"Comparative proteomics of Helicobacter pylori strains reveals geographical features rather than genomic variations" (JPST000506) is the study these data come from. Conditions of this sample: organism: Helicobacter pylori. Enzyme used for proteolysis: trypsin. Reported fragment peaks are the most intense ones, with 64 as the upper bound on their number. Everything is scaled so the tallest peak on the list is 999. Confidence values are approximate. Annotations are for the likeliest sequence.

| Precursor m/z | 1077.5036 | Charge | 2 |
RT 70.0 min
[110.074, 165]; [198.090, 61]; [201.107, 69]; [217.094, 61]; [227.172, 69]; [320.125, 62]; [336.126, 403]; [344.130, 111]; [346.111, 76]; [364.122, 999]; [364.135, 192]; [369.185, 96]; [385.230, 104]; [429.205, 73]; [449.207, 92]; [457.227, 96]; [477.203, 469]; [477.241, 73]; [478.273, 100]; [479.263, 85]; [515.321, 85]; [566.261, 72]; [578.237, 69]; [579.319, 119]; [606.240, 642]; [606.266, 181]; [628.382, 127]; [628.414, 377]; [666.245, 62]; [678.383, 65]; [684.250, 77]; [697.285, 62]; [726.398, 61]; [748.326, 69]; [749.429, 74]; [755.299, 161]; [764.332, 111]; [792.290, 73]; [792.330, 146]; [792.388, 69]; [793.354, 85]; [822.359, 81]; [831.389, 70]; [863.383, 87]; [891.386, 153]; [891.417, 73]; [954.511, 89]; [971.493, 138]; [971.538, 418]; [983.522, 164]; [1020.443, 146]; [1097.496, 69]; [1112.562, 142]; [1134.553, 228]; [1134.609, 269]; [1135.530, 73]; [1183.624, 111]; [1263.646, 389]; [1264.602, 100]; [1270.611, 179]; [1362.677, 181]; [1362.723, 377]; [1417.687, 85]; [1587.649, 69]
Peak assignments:
515.321	y(4)
628.414	y(5) +I
971.538	y(8) +PMD
1134.609	y(9) +Y
1263.646	y(10) +E
1362.723	y(11) +V
364.122	b(3) +EN[-17.0265]H
477.203	b(4) +L
606.240	b(5) +E
792.330	b(6) +W
891.386	b(7) +V
1020.443	b(8) +E
954.511	y(8)-NH3
346.111	b(3)-H2O
697.285	b(11)-H2O²⁺
755.299	b(12)-NH3²⁺
336.126	a(3)
764.332	a(6)
344.130	int(PMD)
110.074	imm(H)
Match: EN[-17.0265]HLEWVEYPMDILLNR
Chance of being right: 0.35
Not ruled out: EN[-17.0265]HLEWVEYPMDILINR, 0.35
Observed mass: 2152.993 Da